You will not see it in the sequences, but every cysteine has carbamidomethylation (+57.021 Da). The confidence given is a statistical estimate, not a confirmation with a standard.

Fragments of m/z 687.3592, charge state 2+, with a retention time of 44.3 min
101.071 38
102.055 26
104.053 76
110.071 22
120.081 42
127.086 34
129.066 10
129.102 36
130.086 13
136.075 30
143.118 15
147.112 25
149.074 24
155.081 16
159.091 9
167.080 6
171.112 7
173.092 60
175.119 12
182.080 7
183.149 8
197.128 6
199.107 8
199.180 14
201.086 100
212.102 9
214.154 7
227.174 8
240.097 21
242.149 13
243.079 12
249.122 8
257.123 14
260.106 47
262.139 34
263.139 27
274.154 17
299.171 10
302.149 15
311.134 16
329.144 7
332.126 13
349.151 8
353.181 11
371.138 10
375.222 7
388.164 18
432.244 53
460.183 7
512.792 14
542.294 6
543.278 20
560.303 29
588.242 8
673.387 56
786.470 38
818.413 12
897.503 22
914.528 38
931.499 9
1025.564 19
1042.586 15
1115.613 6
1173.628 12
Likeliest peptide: AEMQQILQGLDK - very strong
Formula: C58H100N16O20S
Theoretical neutral mass: 1372.7021 Da
Precursor mass error: +1.3 ppm
Intensity explained: 68%
Bonds covered: 10 of 11
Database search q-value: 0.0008
Residues whose order the peaks leave open: A1-E2
Peaks accounted for: [(101.071, "imm(Q)"), (102.055, "imm(E)"), (104.053, "imm(M)"), (129.102, "y(1)-H2O"), (130.086, "y(1)-NH3"), (143.118, "internal GL-CO"), (147.112, "y(1)"), (171.112, "internal GL"), (173.092, "a(2)"), (199.180, "internal IL-CO"), (201.086, "b(2)"), (214.154, "internal QI-CO"), (227.174, "internal IL"), (242.149, "internal QI"), (257.123, "internal QQ"), (260.106, "internal MQ"), (262.139, "y(2)"), (299.171, "internal LQG"), (332.126, "b(3)"), (375.222, "y(3)"), (388.164, "internal MQQ"), (432.244, "y(4)"), (460.183, "b(4)"), (512.792, "y(9)-H2O(2+)"), (542.294, "y(5)-H2O"), (543.278, "y(5)-NH3"), (560.303, "y(5)"), (588.242, "b(5)"), (673.387, "y(6)"), (786.470, "y(7)"), (897.503, "y(8)-NH3"), (914.528, "y(8)"), (1025.564, "y(9)-NH3"), (1042.586, "y(9)"), (1173.628, "y(10)")]

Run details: Conditions of this sample: genotype: wild type; material: liver. Digestion of the proteins employed trypsin. Spectra were acquired by HCD fragmentation.